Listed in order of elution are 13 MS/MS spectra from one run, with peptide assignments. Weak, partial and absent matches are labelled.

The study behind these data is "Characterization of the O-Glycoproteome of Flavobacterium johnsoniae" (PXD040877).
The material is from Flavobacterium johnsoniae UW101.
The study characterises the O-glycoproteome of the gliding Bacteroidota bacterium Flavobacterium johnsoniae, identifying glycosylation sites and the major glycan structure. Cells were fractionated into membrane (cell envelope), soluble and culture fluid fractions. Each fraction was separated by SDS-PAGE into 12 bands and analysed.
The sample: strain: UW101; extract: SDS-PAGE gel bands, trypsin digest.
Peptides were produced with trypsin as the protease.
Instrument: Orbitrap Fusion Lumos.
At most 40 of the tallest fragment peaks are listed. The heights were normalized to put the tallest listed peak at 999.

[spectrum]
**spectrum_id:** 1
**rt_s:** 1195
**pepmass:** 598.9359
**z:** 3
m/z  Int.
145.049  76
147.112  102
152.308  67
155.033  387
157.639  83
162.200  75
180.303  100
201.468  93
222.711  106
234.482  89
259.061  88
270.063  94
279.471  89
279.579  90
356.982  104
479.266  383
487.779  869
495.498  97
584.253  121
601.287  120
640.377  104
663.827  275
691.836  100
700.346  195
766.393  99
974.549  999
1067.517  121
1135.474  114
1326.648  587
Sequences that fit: unassigned
Observed mass: 1793.786 Da

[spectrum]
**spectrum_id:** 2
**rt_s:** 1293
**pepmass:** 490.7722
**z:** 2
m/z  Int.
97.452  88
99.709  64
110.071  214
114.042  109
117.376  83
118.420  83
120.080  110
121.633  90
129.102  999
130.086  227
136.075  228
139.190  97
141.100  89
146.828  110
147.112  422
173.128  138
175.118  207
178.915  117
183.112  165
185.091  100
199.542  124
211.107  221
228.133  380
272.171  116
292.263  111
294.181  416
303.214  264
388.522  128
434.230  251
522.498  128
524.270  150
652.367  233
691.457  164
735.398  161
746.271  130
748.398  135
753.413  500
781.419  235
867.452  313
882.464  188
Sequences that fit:
1) LNTKTEFK: 98%
PTMs: none
Chemical formula: C44H73N11O14
Monoisotopic mass: 979.5338 Da
Matched intensity: 54%
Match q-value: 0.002
Protein's organism: Flavobacterium johnsoniae
Observed mass: 979.530 Da
Explained peaks: 120.080 is immonium F | 129.102 is y1-H2O+ | 130.086 is y1-NH3+ | 147.112 is y1+ | 211.107 is b2-NH3+ | 228.133 is b2+ | 294.181 is y2+ | 434.230 is y7++ | 524.270 is y4+ | 652.367 is y5+ | 735.398 is y6-H2O+ | 753.413 is y6+ | 867.452 is y7+

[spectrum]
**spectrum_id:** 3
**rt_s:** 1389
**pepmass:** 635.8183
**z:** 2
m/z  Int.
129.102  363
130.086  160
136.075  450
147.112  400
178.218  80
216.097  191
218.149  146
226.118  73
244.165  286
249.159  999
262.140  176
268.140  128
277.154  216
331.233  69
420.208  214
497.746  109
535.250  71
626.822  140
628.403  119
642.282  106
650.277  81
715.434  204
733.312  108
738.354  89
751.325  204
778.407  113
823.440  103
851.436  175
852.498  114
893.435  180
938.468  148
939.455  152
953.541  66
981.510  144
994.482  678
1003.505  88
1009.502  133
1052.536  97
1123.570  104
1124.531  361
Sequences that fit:
1) KAM[Oxidation]DSYLIADK: 50%
2) anything else: 50%
Observed mass: 1269.622 Da
Explained peaks: 129.102 is y1-H2O+ | 130.086 is y1-NH3+ | 136.075 is immonium Y | 147.112 is y1+ | 262.140 is y2+ | 626.822 is precursor-H2O++ | 938.468 is b8+ | 981.510 is a9+ | 1009.502 is b9+ | 1124.531 is b10+

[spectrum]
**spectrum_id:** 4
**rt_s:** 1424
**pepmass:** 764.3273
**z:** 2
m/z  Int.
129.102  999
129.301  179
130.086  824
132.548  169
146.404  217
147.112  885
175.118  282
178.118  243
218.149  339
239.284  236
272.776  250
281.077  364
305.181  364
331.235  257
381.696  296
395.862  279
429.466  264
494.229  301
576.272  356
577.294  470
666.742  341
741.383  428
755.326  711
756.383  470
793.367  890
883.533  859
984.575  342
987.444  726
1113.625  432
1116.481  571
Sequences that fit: none found
Observed mass: 1526.640 Da

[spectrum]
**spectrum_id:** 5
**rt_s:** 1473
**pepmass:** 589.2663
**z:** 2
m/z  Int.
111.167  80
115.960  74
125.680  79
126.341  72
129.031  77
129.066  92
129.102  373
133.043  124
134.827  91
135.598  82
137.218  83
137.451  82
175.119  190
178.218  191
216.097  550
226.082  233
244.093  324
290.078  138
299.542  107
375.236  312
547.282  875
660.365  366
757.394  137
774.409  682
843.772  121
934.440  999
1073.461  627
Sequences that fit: unidentified
Observed mass: 1176.518 Da

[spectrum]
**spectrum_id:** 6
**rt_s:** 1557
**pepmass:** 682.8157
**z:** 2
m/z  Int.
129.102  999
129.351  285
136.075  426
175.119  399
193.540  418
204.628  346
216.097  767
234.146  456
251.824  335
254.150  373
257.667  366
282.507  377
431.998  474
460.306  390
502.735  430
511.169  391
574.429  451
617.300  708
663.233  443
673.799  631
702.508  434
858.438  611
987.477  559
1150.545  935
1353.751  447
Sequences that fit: unassigned
Observed mass: 1363.617 Da

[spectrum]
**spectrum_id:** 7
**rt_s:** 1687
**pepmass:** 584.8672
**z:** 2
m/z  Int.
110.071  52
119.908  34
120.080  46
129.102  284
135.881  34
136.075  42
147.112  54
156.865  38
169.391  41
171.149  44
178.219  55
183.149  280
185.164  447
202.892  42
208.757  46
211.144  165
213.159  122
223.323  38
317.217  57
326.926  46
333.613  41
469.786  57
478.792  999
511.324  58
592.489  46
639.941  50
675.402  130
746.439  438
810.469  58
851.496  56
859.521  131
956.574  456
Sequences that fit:
1) LVPLATKEGLK: 98%
PTMs: none
Chemical formula: C54H97N13O15
Monoisotopic mass: 1167.7227 Da
Matched intensity: 82%
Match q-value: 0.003
Protein's organism: Flavobacterium johnsoniae
Observed mass: 1167.720 Da
Explained peaks: 129.102 is y1-H2O+ | 147.112 is y1+ | 183.149 is internal PL-CO | 185.164 is a2+ | 211.144 is internal PL | 213.159 is b2+ | 317.217 is y3+ | 469.786 is y9-H2O++ | 478.792 is y9++ | 511.324 is internal PLATK | 675.402 is y6+ | 746.439 is y7+ | 859.521 is y8+ | 956.574 is y9+

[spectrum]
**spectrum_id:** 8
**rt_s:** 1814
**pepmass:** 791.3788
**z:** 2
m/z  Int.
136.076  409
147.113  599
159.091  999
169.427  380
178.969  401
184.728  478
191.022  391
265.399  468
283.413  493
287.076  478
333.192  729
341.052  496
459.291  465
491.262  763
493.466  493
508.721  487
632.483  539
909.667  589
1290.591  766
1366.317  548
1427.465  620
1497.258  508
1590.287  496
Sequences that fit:
1) KYLNNDDVESAWK: 85%
2) anything else: 15%
PTMs: none
Chemical formula: C70H104N18O24
Monoisotopic mass: 1580.7471 Da
Matched intensity: 34%
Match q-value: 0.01
Protein's organism: Flavobacterium johnsoniae
Observed mass: 1580.743 Da
Explained peaks: 136.076 is immonium Y | 147.113 is y1+ | 159.091 is immonium W | 333.192 is y2+ | 491.262 is y4+ | 1290.591 is y11+

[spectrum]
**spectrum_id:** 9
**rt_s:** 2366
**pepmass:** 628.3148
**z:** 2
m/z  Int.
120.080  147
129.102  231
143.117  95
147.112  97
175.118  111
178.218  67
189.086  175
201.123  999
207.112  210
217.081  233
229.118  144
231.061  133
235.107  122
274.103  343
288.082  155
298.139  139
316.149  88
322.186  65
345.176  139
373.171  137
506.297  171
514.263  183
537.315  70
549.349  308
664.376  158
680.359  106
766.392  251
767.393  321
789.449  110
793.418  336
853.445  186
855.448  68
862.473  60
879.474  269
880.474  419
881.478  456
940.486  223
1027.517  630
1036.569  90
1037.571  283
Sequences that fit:
1) DISFEDFRVK: 90%
PTMs: none
Chemical formula: C57H86N14O18
Monoisotopic mass: 1254.6245 Da
Matched intensity: 47%
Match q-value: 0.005
Protein's organism: Flavobacterium johnsoniae
Observed mass: 1254.615 Da
Explained peaks: 120.080 is immonium F | 129.102 is y1-H2O+ | 147.112 is y1+ | 201.123 is a2+ | 207.112 is internal SF-CO | 229.118 is b2+ | 235.107 is internal SF | 298.139 is b3-H2O+ | 316.149 is b3+ | 514.263 is y8++ | 549.349 is y4+ | 664.376 is y5+ | 793.418 is y6+ | 940.486 is y7+ | 1027.517 is y8+

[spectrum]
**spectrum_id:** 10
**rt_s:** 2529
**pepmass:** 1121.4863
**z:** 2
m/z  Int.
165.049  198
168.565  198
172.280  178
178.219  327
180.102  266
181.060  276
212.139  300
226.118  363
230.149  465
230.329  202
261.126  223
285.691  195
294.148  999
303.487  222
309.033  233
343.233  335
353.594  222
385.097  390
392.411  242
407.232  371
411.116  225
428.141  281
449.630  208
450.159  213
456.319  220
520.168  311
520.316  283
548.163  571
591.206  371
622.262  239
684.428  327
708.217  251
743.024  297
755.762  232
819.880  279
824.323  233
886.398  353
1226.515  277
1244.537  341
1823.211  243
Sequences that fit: unidentified
Observed mass: 2240.958 Da

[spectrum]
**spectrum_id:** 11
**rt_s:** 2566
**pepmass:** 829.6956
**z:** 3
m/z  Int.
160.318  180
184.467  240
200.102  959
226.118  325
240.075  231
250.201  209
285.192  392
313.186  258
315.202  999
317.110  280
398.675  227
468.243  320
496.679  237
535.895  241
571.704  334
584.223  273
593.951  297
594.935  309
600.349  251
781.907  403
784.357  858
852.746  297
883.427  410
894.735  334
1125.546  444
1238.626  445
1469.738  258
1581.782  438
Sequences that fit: none found
Observed mass: 2486.065 Da

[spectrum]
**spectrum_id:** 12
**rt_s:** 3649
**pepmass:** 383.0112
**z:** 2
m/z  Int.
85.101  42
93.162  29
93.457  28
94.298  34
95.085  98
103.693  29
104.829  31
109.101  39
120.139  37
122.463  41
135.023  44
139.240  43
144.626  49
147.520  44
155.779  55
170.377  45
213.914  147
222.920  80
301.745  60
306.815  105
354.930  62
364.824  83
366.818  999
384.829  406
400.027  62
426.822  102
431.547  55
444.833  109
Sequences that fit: no reliable match
Observed mass: 764.008 Da

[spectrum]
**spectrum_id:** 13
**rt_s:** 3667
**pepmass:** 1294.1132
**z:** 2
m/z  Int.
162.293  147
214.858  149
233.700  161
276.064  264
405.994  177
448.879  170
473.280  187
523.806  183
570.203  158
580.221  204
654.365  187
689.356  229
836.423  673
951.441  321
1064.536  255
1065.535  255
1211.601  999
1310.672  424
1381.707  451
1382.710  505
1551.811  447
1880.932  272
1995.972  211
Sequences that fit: no reliable match
Observed mass: 2586.212 Da